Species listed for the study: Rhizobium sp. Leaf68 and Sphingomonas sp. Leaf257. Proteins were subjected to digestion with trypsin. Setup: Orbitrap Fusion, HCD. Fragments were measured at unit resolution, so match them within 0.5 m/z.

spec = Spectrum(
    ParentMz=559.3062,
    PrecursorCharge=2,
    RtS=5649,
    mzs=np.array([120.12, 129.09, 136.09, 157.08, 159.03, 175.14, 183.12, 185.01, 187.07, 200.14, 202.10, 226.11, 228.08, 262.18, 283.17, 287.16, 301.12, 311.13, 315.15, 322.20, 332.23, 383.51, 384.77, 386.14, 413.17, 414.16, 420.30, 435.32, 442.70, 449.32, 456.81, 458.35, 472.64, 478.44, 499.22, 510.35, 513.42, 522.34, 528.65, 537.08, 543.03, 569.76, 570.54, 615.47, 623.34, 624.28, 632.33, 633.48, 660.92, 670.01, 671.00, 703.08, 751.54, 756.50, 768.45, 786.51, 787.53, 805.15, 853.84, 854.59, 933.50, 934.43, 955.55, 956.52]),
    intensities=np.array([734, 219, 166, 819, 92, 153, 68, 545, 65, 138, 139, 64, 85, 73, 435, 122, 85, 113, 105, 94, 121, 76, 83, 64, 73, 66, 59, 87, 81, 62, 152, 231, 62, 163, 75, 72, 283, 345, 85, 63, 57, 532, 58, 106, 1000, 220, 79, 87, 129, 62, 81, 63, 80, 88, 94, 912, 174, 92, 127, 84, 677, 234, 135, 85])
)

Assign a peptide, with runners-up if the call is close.
ALFYTSLFR
Assignment confidence: almost certain, 99%

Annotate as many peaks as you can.
| m/z | ion |
|---|---|
| 175.14 | y1 |
| 322.20 | y2 |
| 435.32 | y3 |
| 522.34 | y4 |
| 623.34 | y5 |
| 786.51 | y6 |
| 933.50 | y7 |
| 185.01 | b2 |
| 332.23 | b3 |
| 157.08 | a2 or y1-H2O |
| 768.45 | y6-H2O or a7 |
| 120.12 | F immonium |
| 136.09 | Y immonium |
| 624.28 | y5 M+1 |
| 787.53 | y6 M+1 |
| 934.43 | y7 M+1 |